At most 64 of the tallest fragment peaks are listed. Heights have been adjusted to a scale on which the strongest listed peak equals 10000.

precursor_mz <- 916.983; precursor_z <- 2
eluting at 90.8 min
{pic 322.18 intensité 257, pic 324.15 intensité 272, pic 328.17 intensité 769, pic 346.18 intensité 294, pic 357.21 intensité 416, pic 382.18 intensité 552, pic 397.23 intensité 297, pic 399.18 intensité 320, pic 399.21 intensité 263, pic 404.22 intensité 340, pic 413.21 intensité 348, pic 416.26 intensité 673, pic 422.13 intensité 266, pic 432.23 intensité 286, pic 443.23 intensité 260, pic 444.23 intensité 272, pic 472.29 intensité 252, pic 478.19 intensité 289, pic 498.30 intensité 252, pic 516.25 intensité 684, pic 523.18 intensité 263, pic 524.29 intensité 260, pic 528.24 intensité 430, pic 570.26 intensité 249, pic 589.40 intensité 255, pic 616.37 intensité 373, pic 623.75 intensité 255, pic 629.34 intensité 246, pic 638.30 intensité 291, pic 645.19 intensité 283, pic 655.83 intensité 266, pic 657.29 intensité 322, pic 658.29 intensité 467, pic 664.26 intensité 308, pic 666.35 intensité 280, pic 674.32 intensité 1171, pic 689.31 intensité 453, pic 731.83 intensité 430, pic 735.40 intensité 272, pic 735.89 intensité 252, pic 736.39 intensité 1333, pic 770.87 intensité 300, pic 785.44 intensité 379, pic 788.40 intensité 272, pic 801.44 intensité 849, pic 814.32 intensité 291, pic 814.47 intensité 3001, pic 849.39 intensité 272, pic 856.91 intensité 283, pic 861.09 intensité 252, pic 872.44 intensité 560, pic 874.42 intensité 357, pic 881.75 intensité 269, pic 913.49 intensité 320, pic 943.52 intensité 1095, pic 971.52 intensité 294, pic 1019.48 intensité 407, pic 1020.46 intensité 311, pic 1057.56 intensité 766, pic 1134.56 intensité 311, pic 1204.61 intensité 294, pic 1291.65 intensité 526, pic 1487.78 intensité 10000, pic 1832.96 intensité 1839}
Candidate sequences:
1. MTLPVSFNEPTSLLQR [99%]
Theoretical neutral mass: 1831.9502 Da | Explained intensity: 52% | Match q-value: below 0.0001 | Protein: Oxysterol-binding protein homolog C2F12.05c (SPBC2F12.05c, O14340)
Marked peaks: b3-H2O (328.17), b3 (346.18), y3 (416.26), b4 (443.23), internal-SFNE (478.19), b5-H2O (524.29), y5 (616.37), b6 (629.34), y13-H2O++ (735.40), y13-NH3++ (735.89), y7 (814.47), b8-H2O (872.44), y8 (943.52), b9 (1019.48), y9 (1057.56), y10 (1204.61), y11 (1291.65), y13 (1487.78)

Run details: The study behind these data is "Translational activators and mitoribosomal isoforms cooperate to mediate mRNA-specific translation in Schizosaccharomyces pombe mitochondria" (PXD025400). In terms of species, the sample is from Schizosaccharomyces pombe 927. Sample details: material: mitochondria; extract: anti-cMyc immunoprecipitate. The peptides come from proteins digested with trypsin. The measurements were made on timsTOF Pro.